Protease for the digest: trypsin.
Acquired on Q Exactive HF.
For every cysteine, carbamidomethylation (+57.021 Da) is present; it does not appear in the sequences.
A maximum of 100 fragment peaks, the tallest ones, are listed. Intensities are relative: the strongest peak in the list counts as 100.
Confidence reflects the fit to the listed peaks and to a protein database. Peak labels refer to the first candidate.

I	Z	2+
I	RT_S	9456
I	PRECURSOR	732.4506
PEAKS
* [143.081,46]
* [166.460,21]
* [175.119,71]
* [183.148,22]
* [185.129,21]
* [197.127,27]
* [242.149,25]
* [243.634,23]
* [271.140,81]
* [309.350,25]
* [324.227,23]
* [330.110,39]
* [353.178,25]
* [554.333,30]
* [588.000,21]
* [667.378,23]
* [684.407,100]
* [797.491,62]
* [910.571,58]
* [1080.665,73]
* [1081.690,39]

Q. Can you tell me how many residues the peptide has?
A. A total of 14 residues.

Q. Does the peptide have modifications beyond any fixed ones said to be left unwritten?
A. No modifications to list.

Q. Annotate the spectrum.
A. {"y1 +R": 175.12, "y6": 684.41, "y7 +I": 797.49, "y8 +I": 910.57, "y10 +GL": 1080.67, "b2 +AA": 143.08, "b3 +Q": 271.14, "b6 +LGL": 554.33, "y6-NH3": 667.38, "internal IA": 185.13, "internal QL": 242.15, "internal IIP": 324.23}

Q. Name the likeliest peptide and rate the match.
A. AAQLGLIIPIIADR
Certainty: 99%
Other contenders: none found

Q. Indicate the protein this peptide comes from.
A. Selenocysteine-specific elongation factor (selB, B4F0R9, Proteus mirabilis), residues 539 to 552.